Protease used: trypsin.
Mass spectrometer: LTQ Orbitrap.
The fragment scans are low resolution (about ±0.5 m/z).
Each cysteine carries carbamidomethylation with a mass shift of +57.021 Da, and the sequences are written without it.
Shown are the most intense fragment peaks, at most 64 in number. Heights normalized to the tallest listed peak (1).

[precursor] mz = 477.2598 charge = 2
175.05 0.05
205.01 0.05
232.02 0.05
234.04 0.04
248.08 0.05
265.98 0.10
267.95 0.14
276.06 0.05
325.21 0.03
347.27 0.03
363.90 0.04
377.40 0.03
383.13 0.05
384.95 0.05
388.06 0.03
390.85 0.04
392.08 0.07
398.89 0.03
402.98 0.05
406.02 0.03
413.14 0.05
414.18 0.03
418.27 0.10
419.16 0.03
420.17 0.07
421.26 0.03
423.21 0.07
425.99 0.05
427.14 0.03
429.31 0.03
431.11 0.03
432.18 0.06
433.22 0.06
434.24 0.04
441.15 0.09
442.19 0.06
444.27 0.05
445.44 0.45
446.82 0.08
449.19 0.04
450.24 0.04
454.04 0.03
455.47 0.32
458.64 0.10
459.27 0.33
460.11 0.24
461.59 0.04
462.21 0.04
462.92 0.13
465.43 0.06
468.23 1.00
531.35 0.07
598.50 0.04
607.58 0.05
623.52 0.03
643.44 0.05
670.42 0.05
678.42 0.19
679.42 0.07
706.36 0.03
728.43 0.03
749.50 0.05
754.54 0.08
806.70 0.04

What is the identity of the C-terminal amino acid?
The residue is lysine (K).

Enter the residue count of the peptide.
Number of residues: 9.

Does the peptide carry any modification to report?
Yes, modified as follows: oxidation on M1.

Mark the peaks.
b2: 205.01
b3: 276.06
y3: 347.27
y4: 418.27
y4 iso1: 419.16
b4: 423.21
prec-H2O++: 468.23
y5: 531.35
y6: 678.42
y6 iso1: 679.42
b7: 706.36
y7: 749.50

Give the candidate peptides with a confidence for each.
M[+15.9949]GAFLAVTK
Confidence: 99%